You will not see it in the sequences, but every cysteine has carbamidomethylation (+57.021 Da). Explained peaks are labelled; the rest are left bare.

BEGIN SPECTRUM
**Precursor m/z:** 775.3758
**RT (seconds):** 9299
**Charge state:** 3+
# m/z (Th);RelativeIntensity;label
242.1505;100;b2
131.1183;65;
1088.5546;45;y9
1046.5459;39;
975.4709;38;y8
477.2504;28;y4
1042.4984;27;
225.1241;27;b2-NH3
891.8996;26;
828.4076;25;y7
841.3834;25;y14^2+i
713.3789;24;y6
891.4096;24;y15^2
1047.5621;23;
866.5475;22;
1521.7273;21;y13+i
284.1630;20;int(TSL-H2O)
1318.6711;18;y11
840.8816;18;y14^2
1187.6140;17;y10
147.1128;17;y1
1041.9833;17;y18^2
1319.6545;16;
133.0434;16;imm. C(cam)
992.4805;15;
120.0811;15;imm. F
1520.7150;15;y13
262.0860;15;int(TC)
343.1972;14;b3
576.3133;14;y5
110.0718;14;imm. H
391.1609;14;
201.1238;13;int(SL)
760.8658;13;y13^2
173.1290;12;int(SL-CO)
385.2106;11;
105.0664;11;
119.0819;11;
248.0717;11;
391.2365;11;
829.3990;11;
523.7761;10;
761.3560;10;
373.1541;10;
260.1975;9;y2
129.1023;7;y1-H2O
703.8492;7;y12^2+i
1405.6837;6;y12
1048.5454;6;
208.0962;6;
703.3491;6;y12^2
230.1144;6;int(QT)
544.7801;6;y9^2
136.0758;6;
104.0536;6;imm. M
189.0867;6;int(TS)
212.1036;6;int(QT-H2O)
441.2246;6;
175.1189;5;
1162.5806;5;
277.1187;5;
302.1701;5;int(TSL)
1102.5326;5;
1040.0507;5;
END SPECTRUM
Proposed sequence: LQTSLTCN(+0.98)SMVLFDHVGCLK
Reliability: high, 99%
Modifications: deamidation on N8; Elemental formula: C99H162N26O32S3; Error: +1.9 ppm; Explained intensity: 63%; Backbone bonds with an ion: 16 of 19; Source protein: DNA topoisomerase 2-alpha (TOP2A, P11388); Protein positions: 991-1010; Organism: Homo sapiens; Measured neutral mass: 2323.106 Da

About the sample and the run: The sample comes from Homo sapiens. The sample: material: cell line. Proteins were cut into peptides with trypsin. Fragmented using HCD.